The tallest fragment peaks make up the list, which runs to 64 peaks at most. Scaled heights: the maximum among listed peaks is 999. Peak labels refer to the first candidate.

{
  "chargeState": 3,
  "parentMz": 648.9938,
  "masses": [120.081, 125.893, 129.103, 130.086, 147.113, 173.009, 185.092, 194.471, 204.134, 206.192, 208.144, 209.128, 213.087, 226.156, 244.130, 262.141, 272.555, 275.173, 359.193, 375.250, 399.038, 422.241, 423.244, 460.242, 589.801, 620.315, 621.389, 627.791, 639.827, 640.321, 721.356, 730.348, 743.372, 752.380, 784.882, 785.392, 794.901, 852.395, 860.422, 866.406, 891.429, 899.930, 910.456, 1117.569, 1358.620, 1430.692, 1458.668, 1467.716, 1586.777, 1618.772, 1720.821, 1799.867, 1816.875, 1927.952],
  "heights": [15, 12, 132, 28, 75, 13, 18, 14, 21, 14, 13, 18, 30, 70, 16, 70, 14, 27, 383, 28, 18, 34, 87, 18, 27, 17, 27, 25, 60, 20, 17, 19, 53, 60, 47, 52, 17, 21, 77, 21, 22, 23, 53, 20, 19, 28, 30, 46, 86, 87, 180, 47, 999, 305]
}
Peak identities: imm F (120.081), y1-H2O (129.103), y1-NH3 (130.086), y1 (147.113), int PD-CO (185.092), b2-H2O (208.144), b2-NH3 (209.128), int PD (213.087), b2 (226.156), y2-H2O (244.130), y2 (262.141), y3 (359.193), y4 (460.242), b13++ (743.372), y13++ (752.380), b14-H2O++ (784.882), b14-NH3++ (785.392), y15++ (860.422), b16-NH3++ (891.429), b16++ (899.930), b13-H2O (1467.716), b14 (1586.777), y14 (1618.772), y16-NH3 (1799.867), y16 (1816.875)
Top hit: KPTDNLRPEGEFTTPDK
ID confidence: 99%
Other contenders: none
Formula: C84H133N23O30; Theoretical neutral mass: 1943.9589 Da; Intensity explained: 68%; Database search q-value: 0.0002; Protein: Titin isoform X1 (LOC113495447, A0A7E5VNR1); Position in protein: 1167-1183; Observed mass: 1943.960 Da; Stretches of unproven order: N5-T13

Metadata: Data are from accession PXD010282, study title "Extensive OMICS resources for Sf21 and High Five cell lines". The study's record names Spodoptera frugiperda and Trichoplusia ni. Sample conditions: strain: High Five; material: cells; extract: tryptic peptides, high pH reversed-phase prefractionated; method: MaxQuant Andromeda peak list, HCD FTMS. Cleaved with trypsin. Fragment m/z values are singly charged equivalents where a charge could be assigned, and as recorded otherwise.